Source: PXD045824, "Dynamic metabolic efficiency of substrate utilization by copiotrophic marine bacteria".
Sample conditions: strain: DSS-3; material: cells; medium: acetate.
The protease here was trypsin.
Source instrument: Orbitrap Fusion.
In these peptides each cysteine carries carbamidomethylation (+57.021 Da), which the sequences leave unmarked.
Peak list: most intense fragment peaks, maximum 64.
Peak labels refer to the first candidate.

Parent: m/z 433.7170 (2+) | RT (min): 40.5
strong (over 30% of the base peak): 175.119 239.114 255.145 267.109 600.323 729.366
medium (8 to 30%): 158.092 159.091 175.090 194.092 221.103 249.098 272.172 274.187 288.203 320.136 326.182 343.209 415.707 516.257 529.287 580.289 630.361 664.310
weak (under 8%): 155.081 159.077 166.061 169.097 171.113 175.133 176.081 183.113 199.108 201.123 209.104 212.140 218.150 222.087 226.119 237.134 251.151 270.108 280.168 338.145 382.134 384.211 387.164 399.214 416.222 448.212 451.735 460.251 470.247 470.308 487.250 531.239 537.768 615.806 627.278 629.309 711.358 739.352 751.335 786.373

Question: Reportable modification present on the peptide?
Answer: No reportable modification.

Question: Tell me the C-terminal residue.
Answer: That is arginine (R).

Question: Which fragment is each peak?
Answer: {"158.092": "y1-NH3", "159.091": "imm. W", "169.097": "internal AP", "175.119": "y1", "239.114": "a2", "249.098": "b2-H2O", "255.145": "y2-NH3", "267.109": "b2", "272.172": "y2", "320.136": "b3-H2O", "326.182": "y3-NH3", "338.145": "b3", "343.209": "y3", "387.164": "internal EAW", "529.287": "y4", "600.323": "y5", "711.358": "y6-H2O", "729.366": "y6"}

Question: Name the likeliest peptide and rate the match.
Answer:
  HEAWAPR (99%)

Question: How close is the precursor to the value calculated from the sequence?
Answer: The expected m/z is 433.7170, making the error 0.0 ppm.

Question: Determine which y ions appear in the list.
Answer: y1, y2, y3, y4, y5 and y6.

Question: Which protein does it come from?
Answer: Integrins alpha chain (SPO1347, Q5LTR6, Ruegeria pomeroyi), residues 82 to 88.

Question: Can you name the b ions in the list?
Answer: b2 and b3.